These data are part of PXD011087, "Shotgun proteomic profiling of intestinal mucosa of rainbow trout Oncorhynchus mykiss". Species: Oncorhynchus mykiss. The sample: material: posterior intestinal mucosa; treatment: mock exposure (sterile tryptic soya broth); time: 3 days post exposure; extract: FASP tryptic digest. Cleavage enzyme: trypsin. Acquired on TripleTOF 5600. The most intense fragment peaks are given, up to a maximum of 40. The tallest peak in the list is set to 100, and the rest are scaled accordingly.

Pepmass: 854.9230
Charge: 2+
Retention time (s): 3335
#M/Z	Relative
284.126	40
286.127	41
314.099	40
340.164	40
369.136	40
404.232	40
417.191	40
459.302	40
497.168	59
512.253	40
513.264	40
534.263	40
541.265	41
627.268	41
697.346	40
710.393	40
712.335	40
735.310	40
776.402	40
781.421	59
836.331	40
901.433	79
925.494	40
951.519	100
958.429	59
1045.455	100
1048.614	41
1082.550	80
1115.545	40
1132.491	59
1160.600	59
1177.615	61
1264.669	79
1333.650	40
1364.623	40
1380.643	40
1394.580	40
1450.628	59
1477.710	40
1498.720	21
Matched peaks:
710.393 y6
781.421 y7
951.519 y9
1177.615 y11
1264.669 y12
697.346 y13^2
1364.623 b13
1477.710 b14
1160.600 y11-NH3
Suggested sequence: SDLESPEGIAIDHLGR (highly likely)
Elemental formula: C72H117N21O27; Error: -6.6 ppm; Cleavages seen: 8 of 15; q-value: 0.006; Source protein: Nidogen 1 (nid1a, A0A8C7NN62); Location: 984-999; Species: Oncorhynchus mykiss; Order not shown by the fragments: S1-L3, P6-E7, G8-I9, I11-H13, G15-R16